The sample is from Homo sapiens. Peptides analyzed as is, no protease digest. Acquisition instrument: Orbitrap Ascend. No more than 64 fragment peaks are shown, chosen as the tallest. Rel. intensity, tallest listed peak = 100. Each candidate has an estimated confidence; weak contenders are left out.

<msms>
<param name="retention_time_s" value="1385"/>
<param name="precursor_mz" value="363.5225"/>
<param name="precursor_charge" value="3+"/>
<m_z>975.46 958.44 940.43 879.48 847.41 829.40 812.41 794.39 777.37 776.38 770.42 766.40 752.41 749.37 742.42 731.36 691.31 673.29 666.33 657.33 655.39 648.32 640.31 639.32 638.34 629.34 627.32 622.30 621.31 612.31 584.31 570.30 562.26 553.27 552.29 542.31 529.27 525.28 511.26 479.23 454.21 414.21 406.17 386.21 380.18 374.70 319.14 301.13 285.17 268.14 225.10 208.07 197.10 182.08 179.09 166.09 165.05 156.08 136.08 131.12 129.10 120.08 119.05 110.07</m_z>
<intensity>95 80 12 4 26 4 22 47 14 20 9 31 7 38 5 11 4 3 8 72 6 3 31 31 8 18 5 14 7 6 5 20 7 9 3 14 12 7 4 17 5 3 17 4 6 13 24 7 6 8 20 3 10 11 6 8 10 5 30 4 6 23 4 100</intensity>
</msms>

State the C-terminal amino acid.
Tyrosine, i.e. Y.

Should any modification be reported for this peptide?
Negative.

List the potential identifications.
LQREGVSHY (prob. 0.99)

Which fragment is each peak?
| m/z | ion |
|---|---|
| 110.07 | imm(H) |
| 136.08 | imm(Y) |
| 182.08 | y1+ |
| 197.10 | internal-SH-CO |
| 225.10 | internal-SH |
| 285.17 | internal-QR |
| 301.13 | y2-H2O+ |
| 319.14 | y2+ |
| 406.17 | y3+ |
| 414.21 | internal-QRE |
| 479.23 | y8-H2O++ |
| 562.26 | y5+ |
| 584.31 | b5+ |
| 673.29 | y6-H2O+ |
| 691.31 | y6+ |
| 742.42 | a7+ |
| 752.41 | b7-H2O+ |
| 770.42 | b7+ |
| 829.40 | y7-H2O+ |
| 847.41 | y7+ |
| 958.44 | y8-NH3+ |
| 975.46 | y8+ |

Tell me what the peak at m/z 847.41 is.
The ion observed at m/z 847.41 is y7+. It represents the last 7 residues (REGVSHY), charge 1+.

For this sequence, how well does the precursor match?
The calculated m/z comes out at 363.5210, for an error of +4.2 ppm.